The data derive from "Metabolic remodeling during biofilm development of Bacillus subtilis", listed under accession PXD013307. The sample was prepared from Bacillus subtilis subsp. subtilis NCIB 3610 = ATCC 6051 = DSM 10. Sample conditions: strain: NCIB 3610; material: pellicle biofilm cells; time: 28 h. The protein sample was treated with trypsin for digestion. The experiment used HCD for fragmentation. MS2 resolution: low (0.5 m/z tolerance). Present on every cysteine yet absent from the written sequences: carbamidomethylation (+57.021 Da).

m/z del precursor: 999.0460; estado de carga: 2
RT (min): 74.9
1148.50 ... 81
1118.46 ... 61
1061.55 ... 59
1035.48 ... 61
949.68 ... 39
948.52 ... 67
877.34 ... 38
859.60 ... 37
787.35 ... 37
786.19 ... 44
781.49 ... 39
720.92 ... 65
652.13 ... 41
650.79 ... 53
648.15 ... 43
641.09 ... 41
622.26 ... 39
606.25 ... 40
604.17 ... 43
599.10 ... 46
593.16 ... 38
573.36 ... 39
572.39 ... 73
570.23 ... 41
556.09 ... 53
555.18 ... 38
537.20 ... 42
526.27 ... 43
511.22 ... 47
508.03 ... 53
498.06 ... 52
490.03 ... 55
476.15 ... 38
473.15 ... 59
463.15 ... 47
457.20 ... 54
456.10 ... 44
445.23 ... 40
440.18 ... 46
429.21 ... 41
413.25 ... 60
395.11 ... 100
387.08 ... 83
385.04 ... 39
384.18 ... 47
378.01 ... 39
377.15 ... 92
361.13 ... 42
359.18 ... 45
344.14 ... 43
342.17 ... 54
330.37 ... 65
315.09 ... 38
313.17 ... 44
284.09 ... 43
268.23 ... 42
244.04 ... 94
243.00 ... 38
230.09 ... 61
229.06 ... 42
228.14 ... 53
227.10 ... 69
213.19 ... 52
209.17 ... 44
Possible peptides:
  IICSFISDIYNVVNVLK (0.90)
PTMs: only the fixed ones | Molecular formula: C92H149N21O26S | Precursor mass error: +3.6 ppm | Protein match: GTP pyrophosphokinase YwaC (ywaC, P39583) | Residues: 93-109 | Species: Bacillus subtilis | Observed mass: 1996.077 Da
Ions assigned: {"b2": 227.10, "y3 or a3": 359.18, "b3": 387.08, "y4": 473.15, "y5": 572.39, "y8": 948.52, "y8 M+1": 949.68, "y9": 1061.55}